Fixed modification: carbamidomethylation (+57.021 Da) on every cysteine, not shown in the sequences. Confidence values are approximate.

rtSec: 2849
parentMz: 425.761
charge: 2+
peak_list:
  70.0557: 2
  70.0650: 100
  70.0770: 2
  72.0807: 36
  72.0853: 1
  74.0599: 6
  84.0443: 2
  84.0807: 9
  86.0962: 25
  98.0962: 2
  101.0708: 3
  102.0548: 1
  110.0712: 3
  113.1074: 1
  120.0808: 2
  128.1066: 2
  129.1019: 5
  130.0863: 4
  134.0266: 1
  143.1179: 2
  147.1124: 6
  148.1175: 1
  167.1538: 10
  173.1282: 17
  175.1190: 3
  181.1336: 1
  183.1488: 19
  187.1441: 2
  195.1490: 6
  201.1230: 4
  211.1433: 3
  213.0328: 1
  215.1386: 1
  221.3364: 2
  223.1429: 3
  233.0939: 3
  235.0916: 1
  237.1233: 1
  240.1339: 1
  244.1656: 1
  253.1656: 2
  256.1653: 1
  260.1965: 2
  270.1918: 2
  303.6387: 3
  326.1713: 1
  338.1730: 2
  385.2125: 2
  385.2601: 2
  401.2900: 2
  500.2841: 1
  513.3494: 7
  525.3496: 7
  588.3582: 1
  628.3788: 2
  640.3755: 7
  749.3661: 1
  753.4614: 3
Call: IPDHLKK
Probability correct: 60%
Alternatives: other - 40%
Peak assignments: 70.0650 imm(P); 86.0962 imm(L/I); 183.1488 a2; 84.0807 imm(K-17); 525.3496 y4; 640.3755 y5; 147.1124 y1; 129.1019 y1-18; 130.0863 y1-17; 211.1433 b2; 110.0712 imm(H); 326.1713 b3; 148.1175 y1 M+1

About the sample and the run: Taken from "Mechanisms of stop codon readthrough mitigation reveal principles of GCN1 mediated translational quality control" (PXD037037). Organisms in this study: Caenorhabditis elegans and Homo sapiens. The peptides come from proteins digested with trypsin. The instrument was Q Exactive HF, and the fragmentation method was HCD.